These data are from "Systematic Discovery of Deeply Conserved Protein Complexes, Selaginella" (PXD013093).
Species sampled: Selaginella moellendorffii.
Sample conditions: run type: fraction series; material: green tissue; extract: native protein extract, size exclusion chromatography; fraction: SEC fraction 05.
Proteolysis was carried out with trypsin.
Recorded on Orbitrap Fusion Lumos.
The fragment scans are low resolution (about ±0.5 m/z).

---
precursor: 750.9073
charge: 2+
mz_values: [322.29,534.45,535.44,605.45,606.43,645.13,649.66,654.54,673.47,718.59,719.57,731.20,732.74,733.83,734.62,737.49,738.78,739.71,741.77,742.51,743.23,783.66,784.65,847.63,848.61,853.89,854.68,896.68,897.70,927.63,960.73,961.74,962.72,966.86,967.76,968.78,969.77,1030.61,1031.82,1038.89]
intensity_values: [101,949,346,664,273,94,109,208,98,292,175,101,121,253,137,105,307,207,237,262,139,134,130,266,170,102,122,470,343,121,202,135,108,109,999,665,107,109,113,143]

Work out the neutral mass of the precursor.
First m/z − 1.00728, then × 2: 1499.800 Da.

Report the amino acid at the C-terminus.
R, that is, arginine.

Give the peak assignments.
y2 (322.29), y4 (534.45), y4 13C (535.44), y5 (605.45), y5 13C (606.43), y11^2+ (645.13), b6 (654.54), y6 (718.59), y6 13C (719.57), b7 (783.66), y7 (847.63), y7 13C (848.61), b8 (896.68), b8 13C (897.70), y8 (960.73), y8 13C (961.74), b9 (967.76), b9 13C (968.78), y9 (1031.82)

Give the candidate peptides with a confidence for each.
LVEQALEIAPDFR
Conf.: confident, 99%
Other candidates: none close

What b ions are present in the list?
b6, b7, b8 and b9.

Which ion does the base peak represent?
Peak at m/z 967.76, assigned b9: the first 9 residues (LVEQALEIA), charge 1+.